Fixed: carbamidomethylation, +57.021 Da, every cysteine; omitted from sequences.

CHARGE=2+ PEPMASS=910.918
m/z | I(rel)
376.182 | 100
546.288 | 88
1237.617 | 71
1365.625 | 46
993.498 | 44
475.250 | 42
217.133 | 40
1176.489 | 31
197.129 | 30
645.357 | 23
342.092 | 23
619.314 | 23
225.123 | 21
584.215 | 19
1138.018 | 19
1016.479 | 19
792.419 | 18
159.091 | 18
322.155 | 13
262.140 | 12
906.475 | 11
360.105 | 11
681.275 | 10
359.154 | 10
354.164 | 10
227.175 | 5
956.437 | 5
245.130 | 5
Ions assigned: 262.140 (y2 +DK), 376.182 (y3 +N), 475.250 (y4 +V), 546.288 (y5 +A), 645.357 (y6 +V), 792.419 (y7 +F), 906.475 (y8 +N), 993.498 (y9 +S), 1237.617 (y11 +PF), 619.314 (y11(2+)), 225.123 (b2 +[-17.0265]-QL), 354.164 (b3 +E), 584.215 (b5 +DD), 681.275 (b6 +P), 1176.489 (b10), 359.154 (y3-NH3), 197.129 (a2), 217.133 (internal-PF-CO), 245.130 (internal-PF), 342.092 (internal-EDD-H2O), 360.105 (internal-EDD)
Hits: {"[-17.0265]-QLEDDPFSNFVAVNDK": "near certain"}
Modifications: cyclisation to pyroglutamate on the N-terminus | Calculated mass: 1819.8265 Da | Intensity explained: 84% | Bond coverage: 12 of 15 | Protein match: 30S ribosomal protein S1 (rpsA, Q88M03) | Location: 453-468 | Protein's organism: Pseudomonas putida

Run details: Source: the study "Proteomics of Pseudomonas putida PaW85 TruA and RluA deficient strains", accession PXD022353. The origin of the sample is Pseudomonas putida KT2440. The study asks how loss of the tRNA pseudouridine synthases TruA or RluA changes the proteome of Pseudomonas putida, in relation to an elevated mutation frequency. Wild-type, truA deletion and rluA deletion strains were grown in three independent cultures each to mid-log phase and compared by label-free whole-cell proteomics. The sample: strain: PaW85 (KT2440 isogenic); material: whole cells; genotype: rluA deletion; medium: M9 glucose + casamino acids; time: mid-log phase. Peptides were generated by digestion with trypsin. Instrument: LTQ Orbitrap XL.